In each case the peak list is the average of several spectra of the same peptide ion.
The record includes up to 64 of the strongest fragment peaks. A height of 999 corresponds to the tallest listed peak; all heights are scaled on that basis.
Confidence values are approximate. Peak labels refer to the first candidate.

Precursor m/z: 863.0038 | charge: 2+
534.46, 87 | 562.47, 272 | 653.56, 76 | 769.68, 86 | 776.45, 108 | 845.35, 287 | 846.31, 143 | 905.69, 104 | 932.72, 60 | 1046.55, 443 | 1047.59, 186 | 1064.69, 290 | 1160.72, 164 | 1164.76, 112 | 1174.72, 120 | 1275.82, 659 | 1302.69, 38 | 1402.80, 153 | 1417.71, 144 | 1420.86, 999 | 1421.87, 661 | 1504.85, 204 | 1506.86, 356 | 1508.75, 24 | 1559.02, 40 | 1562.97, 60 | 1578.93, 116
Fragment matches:
mz,ion
534.46,a3
562.47,b3
932.72,y6-H2O
1046.55,b8
1047.59,b8 isotope
1064.69,y7
Top hit: (itraq8)-SGLVNEAAIDK(itraq8) [90%]
Modifications: an iTRAQ 8-plex tag on the N-terminus and an iTRAQ 8-plex tag on K11
Formula: C61[13C]14H129N19[15N]2O24
Calculated mass: 1723.9930 Da
Matched intensity: 22%
Cleavages seen: 3 of 10
Protein match: Beta-D-xylosidase 4 (BXL4, Q9FLG1)
Location: 355-365
Order taken from the database: S1-L3, N5-A8, I9-K11

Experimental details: The sample is from Arabidopsis thaliana. Acquired with CID fragmentation. Expect fragment mass errors of up to 0.5 m/z.